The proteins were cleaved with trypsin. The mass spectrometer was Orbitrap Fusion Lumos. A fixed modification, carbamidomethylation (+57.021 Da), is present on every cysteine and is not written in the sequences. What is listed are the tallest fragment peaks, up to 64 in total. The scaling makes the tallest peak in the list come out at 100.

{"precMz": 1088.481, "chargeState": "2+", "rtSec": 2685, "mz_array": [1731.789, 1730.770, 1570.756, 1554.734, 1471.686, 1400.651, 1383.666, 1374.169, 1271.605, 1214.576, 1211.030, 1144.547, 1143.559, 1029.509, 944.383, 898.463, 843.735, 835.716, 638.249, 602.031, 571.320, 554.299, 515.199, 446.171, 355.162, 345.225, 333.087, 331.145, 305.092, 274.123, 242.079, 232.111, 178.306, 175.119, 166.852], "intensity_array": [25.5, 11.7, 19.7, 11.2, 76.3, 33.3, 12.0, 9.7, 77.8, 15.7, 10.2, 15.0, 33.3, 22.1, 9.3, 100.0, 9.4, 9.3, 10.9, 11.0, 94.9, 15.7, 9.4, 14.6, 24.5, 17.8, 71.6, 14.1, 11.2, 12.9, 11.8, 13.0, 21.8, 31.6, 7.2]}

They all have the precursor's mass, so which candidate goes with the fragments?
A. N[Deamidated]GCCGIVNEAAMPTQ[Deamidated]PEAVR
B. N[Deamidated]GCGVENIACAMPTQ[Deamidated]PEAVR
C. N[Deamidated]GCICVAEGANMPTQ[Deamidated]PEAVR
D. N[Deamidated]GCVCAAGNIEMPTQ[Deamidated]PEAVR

N[Deamidated]GCICVAEGANMPTQ[Deamidated]PEAVR (C). Looking at matched b and y ions, we get 6 for A, 6 for B, 13 for C and 7 for D.

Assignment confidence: very likely, 95%
Peak annotations:
175.12,y1
274.12,int CI
305.09,a3
331.15,int GCI
333.09,b3
345.23,y3
446.17,b4
554.30,y5-NH3
571.32,y5
898.46,y8
1029.51,y9
1214.58,y11
1271.61,y12
1400.65,y13
1471.69,y14
1570.76,y15
1730.77,y16